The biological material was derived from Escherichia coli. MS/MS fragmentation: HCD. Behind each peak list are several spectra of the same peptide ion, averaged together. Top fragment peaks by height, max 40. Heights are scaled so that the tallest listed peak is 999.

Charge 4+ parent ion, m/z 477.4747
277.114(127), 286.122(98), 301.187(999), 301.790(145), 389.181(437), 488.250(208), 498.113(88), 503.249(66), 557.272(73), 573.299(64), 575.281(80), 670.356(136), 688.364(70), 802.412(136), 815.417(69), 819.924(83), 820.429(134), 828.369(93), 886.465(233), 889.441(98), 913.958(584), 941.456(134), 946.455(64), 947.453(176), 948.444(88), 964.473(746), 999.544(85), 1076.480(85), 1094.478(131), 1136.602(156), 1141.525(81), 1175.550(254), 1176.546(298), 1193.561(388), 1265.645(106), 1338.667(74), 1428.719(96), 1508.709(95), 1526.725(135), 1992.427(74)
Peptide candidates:
1) GMPLY(ph)EHIAELNGTPGK (high, 95%)
2) GMPLYEHIAELNGT(ph)PGK (very low, 5%)
Same sequence; the site is what is uncertain.
Share of listed intensity explained: 25%
Bond coverage: 8 of 16
Species: Escherichia coli
Order not shown by the fragments: G1-P3, L4-Y5, E10-L11, N12-T14, P15-K17
Ion assignments, taking the likeliest candidate: 286.122 is b3 | 301.187 is y3 | 573.299 is y6 | 815.417 is y8 | 886.465 is y9 | 999.544 is y10 | 1136.602 is y11 | 1265.645 is y12